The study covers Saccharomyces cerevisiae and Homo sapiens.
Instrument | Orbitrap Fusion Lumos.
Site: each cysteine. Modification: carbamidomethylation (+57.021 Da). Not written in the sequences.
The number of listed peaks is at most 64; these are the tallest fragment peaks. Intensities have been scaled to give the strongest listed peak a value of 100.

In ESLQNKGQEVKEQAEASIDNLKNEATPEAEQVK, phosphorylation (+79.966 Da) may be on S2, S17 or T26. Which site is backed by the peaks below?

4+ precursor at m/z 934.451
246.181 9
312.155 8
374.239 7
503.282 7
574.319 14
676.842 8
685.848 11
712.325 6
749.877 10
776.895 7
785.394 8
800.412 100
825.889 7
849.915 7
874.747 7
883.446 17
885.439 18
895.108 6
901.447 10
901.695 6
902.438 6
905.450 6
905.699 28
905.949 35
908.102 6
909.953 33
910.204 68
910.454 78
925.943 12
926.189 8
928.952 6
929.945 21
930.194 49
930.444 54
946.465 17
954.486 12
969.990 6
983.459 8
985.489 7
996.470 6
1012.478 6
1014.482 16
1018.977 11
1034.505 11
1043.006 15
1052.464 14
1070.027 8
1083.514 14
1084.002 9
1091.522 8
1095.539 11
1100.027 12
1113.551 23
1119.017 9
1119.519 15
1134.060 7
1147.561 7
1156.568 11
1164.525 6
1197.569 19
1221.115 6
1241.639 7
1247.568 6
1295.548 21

The answer is T26, corresponding to ESLQNKGQEVKEQAEASIDNLKNEAT(ph)PEAEQVK. Modification at T26 explains b19++ at 1043.006, y9 at 1052.464 and y11 at 1295.548; modification at S17 does not. The assignment to T26 agrees with b8 at 885.439, b10 at 1113.551 and y11 at 1295.548, while the assignment to S2 does not.

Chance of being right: 99%
What each peak is: 800.412: y7; 910.454: prec-H3PO4++++ M+2; 910.204: prec-H3PO4++++ M+1; 930.444: prec-NH3++++ M+1; 930.194: prec-NH3++++; 909.953: prec-H3PO4++++; 1113.551: b10; 929.945: prec-H2O++++; 1295.548: y11; 1197.569: y11-H3PO4; 885.439: b8; 883.446: y8-H3PO4; 1014.482: b9; 1119.519: y20++ M+1; 1043.006: b19++; 574.319: y5; 1052.464: y9; 954.486: y9-H3PO4; 1100.027: b20++; 1156.568: b21++; 1018.977: y18++; 1095.539: b10-H2O; 685.848: b12++; 749.877: b13++; 246.181: y2; 1119.017: y20++; 1070.027: y20-H3PO4++; 676.842: b12-H2O++; 785.394: b14++; 983.459: y17++; 1091.522: b20-NH3++; 312.155: b3-H2O; 985.489: b18++; 503.282: y4; 374.239: y3; 1147.561: b21-H2O++; 825.889: y14++; 849.915: b15++; 1134.060: y21-H3PO4++; 874.747: y23+++; 1241.639: b11; 969.990: y18-H3PO4++; 1012.478: y27+++; 928.952: b17++; 996.470: b9-H2O; 895.108: b24+++; 1247.568: y22++; 712.325: y12++